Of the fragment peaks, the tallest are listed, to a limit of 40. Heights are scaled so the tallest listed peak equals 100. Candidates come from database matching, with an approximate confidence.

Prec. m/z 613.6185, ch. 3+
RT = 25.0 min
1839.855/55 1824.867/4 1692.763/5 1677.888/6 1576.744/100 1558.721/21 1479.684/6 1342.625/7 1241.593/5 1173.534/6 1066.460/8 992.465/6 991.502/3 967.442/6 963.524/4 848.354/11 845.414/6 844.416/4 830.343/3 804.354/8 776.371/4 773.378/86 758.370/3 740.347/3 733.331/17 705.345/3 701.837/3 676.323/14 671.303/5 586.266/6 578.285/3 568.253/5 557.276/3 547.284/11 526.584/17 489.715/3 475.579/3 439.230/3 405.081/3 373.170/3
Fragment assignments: 547.28 [y4+]; 676.32 [y5+ +E]; 773.38 [y6+ +P]; 844.42 [y7+ +A]; 1241.59 [y10+ +SYF]; 1342.63 [y11+ +T]; 1479.68 [y12+ +H]; 740.35 [y12++]; 1576.74 [y13+ +P]; 848.35 [b7+]; 1066.46 [b9+ +FA]; 1558.72 [y13-H2O+]; 830.34 [b7-H2O+]; 373.17 [EKD internal]; 586.27 [PHTSY internal]; 733.33 [PHTSYF internal]
Top candidate: FDPHTSYFAPEEKDR (99%)
Molecular formula: C83H115N21O27
Calculated mass: 1837.8271 Da
Mass error: +3.6 ppm
Intensity explained: 65%
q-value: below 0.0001
Observed mass: 1837.834 Da

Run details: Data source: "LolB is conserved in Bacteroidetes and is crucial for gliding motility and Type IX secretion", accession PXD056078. This sample is of Flavobacterium johnsoniae origin. The sample was digested using trypsin. The peptides were measured on timsTOF Pro.